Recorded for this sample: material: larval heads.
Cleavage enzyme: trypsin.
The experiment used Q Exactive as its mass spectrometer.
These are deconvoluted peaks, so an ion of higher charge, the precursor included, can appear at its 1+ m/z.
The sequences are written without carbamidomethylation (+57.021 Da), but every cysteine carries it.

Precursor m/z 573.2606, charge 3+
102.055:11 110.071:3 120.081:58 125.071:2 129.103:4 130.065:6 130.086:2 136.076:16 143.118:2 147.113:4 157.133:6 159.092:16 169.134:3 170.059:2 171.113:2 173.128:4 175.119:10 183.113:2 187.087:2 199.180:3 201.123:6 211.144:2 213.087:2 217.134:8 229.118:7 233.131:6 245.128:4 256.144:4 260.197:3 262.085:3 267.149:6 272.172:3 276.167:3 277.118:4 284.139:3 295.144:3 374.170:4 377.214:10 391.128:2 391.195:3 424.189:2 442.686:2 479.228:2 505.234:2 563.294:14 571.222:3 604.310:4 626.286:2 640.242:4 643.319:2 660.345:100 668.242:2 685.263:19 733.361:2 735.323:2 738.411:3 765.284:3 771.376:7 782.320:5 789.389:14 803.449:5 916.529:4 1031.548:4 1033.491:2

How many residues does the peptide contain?
Residue count: 13.

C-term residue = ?
That is arginine (R).

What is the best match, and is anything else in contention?
FFEM[+15.9949]NPFEPWTTR
Match probability: 99%

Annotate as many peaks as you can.
y1	175.119
y2	276.167
y3	377.214
y4	563.294
y5	660.345
y6	789.389
b2	295.144
b3	424.189
b4	571.222
b5	685.263
b6	782.320
y5-NH3	643.319
y6-H2O	771.376
b5-NH3	668.242
b6-NH3	765.284
a2	267.149
internal-PF-CO	217.134
internal-PF	245.128
internal-PW-CO	256.144
internal-M[+15.9949]N	262.085
internal-FE	277.118
internal-PW	284.139
internal-PFE	374.170
internal-EM[+15.9949]N	391.128
immonium E	102.055
immonium F	120.081
immonium W	159.092

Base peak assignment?
Peak m/z 660.345 -> y5: the last 5 residues (PWTTR), charge 1+.